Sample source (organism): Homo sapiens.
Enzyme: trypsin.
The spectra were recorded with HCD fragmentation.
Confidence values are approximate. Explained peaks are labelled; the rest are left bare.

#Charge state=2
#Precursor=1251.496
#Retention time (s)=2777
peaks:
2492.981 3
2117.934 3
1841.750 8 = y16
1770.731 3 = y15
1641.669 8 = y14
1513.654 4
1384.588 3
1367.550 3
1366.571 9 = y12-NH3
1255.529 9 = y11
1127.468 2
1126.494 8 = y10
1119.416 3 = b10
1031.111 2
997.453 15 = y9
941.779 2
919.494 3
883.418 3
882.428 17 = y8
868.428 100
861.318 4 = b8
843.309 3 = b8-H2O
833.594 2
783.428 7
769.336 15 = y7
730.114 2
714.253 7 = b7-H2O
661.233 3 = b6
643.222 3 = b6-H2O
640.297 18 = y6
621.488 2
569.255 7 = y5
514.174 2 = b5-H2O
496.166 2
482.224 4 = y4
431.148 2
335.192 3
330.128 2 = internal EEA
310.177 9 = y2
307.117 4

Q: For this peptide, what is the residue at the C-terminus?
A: Lysine, written K.

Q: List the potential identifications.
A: TEGDEEAEEEQEEN(+0.98)LEASGDYK
Estimated confidence: 0.99